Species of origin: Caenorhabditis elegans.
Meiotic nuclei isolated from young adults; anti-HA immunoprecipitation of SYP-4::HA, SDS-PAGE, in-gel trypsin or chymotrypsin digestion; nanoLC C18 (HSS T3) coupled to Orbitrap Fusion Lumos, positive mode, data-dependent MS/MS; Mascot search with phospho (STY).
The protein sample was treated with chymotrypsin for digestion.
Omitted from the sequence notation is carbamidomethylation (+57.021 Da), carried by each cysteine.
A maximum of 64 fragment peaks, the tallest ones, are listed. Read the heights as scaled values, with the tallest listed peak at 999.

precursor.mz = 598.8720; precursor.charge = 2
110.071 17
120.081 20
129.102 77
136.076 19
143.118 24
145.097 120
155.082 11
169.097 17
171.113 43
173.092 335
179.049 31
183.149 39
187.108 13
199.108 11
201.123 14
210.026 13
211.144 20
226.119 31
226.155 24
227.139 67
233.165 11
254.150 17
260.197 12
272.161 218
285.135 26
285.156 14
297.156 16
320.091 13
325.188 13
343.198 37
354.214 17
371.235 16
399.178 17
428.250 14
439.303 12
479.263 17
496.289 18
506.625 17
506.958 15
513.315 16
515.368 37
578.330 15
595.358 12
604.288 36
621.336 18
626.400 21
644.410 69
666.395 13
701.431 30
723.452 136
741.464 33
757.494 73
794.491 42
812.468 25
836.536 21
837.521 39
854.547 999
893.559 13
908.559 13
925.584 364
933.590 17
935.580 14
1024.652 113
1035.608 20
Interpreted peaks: y(2) 260.197; y(4) 515.368; y(5) 644.410; y(6) 757.494; y(7) 854.547; y(8) 925.584; y(9) 1024.652; b(2) 173.092; b(3) 272.161; b(4) 343.198; y(5)-H2O 626.400; y(7)-H2O 836.536; y(7)-NH3 837.521; y(8)-NH3 908.559; b(2)-H2O 155.082; b(3)-H2O 254.150; b(4)-H2O 325.188; a(2) 145.097; internal-AV-CO 143.118; internal-AP 169.097; internal-AV 171.113; internal-PI-CO 183.149; internal-PI 211.144; internal-PIER 496.289; internal-ERVK 513.315; internal-PIERV 595.358; internal-PIERVK 723.452
Call: TAVAPIERVKL
Match probability: 99%
Alternatives: none
Explained intensity: 78%
Bond coverage: 7 of 10